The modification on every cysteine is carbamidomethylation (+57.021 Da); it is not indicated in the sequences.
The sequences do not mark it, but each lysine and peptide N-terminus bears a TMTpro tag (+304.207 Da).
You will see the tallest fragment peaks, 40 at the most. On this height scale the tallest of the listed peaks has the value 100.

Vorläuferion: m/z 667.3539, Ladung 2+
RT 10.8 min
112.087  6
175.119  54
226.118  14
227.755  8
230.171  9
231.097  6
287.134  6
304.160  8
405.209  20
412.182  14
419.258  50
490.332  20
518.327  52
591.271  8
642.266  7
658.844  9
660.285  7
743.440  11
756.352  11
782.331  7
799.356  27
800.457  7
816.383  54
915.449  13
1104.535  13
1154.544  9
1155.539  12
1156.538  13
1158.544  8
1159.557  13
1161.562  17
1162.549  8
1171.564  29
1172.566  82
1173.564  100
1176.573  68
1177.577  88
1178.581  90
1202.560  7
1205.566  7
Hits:
  NVPQGETER - almost certain, 99%
Mods: only the fixed ones; Monoisotopic mass: 1332.6958 Da; Precursor mass error: -1.9 ppm; Matched intensity: 36%; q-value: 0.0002; Protein's organism: Homo sapiens; Residues whose order the peaks leave open: P3-Q4
Marked peaks: immonium R-NH3 112.087; y1 175.119; y2-NH3 287.134; y2 304.160; y3 405.209; int(PQGE) 412.182; b1 419.258; a2 490.332; b2 518.327; y5 591.271; precursor-NH3^2 658.844; b4 743.440; y7-NH3 799.356; b5 800.457; y7 816.383; y8 915.449

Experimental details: Organism(s): Homo sapiens. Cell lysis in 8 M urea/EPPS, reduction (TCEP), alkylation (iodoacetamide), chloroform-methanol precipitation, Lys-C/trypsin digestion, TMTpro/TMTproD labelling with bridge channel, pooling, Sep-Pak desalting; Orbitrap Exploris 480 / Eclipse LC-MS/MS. Sample details: material: cells. Enzyme: trypsin. The spectra were recorded with HCD fragmentation.